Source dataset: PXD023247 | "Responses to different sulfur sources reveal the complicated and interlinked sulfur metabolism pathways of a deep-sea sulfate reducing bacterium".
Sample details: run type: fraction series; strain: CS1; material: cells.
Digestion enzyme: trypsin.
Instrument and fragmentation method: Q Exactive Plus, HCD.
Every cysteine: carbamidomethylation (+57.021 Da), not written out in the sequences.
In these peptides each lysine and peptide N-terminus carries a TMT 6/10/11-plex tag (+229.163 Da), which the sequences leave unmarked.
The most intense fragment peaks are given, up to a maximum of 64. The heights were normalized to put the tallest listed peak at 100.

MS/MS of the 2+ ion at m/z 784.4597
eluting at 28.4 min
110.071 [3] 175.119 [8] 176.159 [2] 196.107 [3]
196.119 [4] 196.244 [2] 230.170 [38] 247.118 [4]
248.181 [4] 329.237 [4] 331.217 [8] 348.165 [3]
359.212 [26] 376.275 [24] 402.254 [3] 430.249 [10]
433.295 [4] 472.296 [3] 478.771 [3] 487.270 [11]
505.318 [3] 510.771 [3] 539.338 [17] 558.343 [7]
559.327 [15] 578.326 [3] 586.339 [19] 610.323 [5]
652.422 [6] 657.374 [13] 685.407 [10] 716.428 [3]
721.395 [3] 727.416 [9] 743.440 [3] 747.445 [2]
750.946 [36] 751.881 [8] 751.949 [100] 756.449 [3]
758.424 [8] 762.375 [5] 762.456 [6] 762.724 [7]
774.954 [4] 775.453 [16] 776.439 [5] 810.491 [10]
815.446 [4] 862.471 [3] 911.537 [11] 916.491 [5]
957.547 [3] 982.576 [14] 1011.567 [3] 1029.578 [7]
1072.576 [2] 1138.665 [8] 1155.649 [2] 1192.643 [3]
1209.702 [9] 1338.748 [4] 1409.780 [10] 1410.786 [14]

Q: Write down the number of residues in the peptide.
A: 11 residues in total.

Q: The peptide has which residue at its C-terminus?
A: Lysine, i.e. K.

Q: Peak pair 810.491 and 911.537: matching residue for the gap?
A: Spacing 101.046 -> threonine (T), residue mass 101.048.

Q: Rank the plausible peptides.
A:
1. EAGVATGTIYK (0.99)

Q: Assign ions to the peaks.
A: 230.170 whole tag, 331.217 a(1), 359.212 b(1), 376.275 y(1), 402.254 a(2), 430.249 b(2), 487.270 b(3), 539.338 y(2), 558.343 a(4), 586.339 b(4), 652.422 y(3), 657.374 b(5), 758.424 b(6), 775.453 parent-H2O^2, 810.491 y(5), 815.446 b(7), 911.537 y(6), 916.491 b(8), 982.576 y(7), 1011.567 b(9)-H2O, 1029.578 b(9), 1138.665 y(9), 1192.643 b(10), 1209.702 y(10)

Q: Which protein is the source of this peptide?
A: TetR/AcrR family transcriptional regulator (E8L03_17660, A0ABX6NKH4), residues 37 to 47; number of other genes with the same peptide: 1.

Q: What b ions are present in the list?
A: b1, b2, b3, b4, b5, b6, b7, b8, b9 and b10.

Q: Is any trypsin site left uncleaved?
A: None were missed.